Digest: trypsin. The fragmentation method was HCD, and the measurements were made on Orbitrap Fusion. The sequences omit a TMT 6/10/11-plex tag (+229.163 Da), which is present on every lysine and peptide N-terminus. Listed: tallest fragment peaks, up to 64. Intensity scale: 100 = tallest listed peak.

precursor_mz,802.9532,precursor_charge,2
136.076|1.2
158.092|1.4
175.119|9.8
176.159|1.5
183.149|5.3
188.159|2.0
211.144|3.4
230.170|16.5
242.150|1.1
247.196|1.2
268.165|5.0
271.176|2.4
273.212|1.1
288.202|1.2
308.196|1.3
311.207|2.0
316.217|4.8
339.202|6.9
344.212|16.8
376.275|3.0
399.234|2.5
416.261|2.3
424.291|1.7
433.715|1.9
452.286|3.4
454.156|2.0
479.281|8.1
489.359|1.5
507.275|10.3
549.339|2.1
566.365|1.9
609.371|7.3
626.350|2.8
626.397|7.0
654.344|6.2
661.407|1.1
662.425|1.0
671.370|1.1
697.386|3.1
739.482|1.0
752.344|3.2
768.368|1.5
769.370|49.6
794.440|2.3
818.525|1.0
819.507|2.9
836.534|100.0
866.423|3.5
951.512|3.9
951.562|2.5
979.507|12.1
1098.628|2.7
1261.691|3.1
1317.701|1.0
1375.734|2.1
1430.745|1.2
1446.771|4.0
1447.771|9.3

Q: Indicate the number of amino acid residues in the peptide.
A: It has 12 residues.

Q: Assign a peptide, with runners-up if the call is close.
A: NYFDPLPIGAIR
Conf.: high
Next best: none close

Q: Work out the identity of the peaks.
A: 136.076 = imm. Y, 158.092 = y1-NH3+, 175.119 = y1+, 183.149 = PL-CO internal, 211.144 = PL internal, 230.170 = intact tag, 242.150 = IGA internal, 268.165 = PIG internal, 271.176 = y2-NH3+, 288.202 = y2+, 308.196 = PLP internal, 316.217 = a1+, 339.202 = PIGA internal, 344.212 = b1+, 399.234 = y4-NH3+, 416.261 = y4+, 452.286 = PIGAI internal, 479.281 = a2+, 507.275 = b2+, 549.339 = PLPIGA internal, 609.371 = y6-NH3+, 626.350 = a3+, 626.397 = y6+, 654.344 = b3+, 739.482 = y7+, 752.344 = b4-NH3+, 769.370 = b4+, 794.440 = parent-NH3++, 819.507 = y8-NH3+, 836.534 = y8+, 866.423 = b5+, 951.512 = a6+, 951.562 = y9+, 979.507 = b6+, 1098.628 = y10+, 1261.691 = y11+, 1317.701 = b10+

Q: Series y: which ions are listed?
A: y1, y2, y4, y6, y7, y8, y9, y10 and y11.

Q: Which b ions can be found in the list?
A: b1, b2, b3, b4, b5, b6 and b10.